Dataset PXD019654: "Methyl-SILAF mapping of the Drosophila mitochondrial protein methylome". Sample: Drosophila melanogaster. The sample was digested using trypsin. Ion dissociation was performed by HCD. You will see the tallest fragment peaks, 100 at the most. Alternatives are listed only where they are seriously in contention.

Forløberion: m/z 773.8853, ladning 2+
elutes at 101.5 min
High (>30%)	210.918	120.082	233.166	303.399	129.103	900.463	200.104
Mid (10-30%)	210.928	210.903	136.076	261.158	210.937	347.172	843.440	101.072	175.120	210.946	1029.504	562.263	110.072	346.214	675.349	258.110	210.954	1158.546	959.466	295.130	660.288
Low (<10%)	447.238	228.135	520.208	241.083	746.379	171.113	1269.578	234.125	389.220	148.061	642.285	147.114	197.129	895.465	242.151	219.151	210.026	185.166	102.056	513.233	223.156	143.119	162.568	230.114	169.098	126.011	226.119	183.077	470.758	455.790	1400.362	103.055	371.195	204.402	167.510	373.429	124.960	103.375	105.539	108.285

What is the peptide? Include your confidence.
FIQEEGPALDWNK
Confidence in the match: 0.99

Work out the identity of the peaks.
101.072 (immonium Q), 102.056 (immonium E), 120.082 (immonium F), 129.103 (y1-H2O), 147.114 (y1), 226.119 (GPA internal), 233.166 (a2), 261.158 (b2), 371.195 (IQE internal), 389.220 (b3), 447.238 (y3), 562.263 (y4), 675.349 (y5), 746.379 (y6), 843.440 (y7), 900.463 (y8), 1029.504 (y9), 1158.546 (y10), 1269.578 (b11-NH3)

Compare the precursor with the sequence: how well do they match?
Referenced to the computed m/z of 773.8805, the error is +6.3 ppm.

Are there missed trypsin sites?
Zero.